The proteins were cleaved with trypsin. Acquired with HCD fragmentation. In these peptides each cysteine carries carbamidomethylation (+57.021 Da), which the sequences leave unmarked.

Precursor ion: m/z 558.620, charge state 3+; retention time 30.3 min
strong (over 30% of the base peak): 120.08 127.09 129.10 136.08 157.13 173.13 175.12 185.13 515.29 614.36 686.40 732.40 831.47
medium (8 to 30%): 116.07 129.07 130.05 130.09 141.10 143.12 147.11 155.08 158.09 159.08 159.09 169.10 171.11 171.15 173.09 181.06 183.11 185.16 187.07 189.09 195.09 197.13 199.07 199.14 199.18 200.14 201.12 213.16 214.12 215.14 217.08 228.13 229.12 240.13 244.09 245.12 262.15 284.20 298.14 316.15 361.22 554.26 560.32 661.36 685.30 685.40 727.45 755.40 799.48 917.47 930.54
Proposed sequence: LIGHQVNVQMEYSR
Confidence in the match: 90%
Modified residues: none; Calculated mass: 1672.8355 Da; Cleavages seen: 5 of 13; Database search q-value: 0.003; Precursor neutral mass: 1672.838 Da; Order not fixed by the main ion series: L1-G3, H4-Q9, E11-Y12
Matched peaks:
- Imm-Y, 136.08
- y1-NH3, 158.09
- y1, 175.12
- a2, 199.18
- y2-NH3, 245.12
- y2, 262.15
- b3, 284.20
- y4, 554.26
- y5, 685.30